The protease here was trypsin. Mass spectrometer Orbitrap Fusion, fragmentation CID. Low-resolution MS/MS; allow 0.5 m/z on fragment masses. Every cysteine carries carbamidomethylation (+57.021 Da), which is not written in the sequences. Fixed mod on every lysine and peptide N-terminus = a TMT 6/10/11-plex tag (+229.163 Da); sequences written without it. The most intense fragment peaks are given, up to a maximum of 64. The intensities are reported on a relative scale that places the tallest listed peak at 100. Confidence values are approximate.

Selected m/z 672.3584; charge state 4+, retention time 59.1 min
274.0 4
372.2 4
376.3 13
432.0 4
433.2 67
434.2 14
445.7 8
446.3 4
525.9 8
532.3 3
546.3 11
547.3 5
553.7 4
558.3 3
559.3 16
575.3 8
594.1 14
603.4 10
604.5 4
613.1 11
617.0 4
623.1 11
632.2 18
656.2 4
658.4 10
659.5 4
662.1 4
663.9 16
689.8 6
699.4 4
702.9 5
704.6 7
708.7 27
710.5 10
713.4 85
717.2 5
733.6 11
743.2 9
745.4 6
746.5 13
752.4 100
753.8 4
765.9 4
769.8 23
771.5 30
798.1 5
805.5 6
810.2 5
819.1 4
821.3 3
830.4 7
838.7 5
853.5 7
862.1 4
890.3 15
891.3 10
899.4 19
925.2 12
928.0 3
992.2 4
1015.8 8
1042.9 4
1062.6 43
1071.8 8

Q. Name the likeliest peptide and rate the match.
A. SIQQGFCFNILCVGETGIGK
Confidence: very strong, 99%

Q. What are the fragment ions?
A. y1 376.3, y2 433.2, y3 546.3, y4 603.4, y10^2 632.2, y12^2 745.4, y13^2 819.1, b3 558.3, b5 743.2, b11^2 769.8, a4 658.4, y7^2 or b6^2 445.7, y14^2 or b13^2 899.4, y2+i 434.2, y3+i 547.3, y4+i 604.5

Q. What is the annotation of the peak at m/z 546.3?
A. Identity of m/z 546.3: y3 - the last 3 residues (IGK), charge 1+.

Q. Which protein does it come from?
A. Septin-10 (SEPTIN10, Q9P0V9), residues 60 to 79.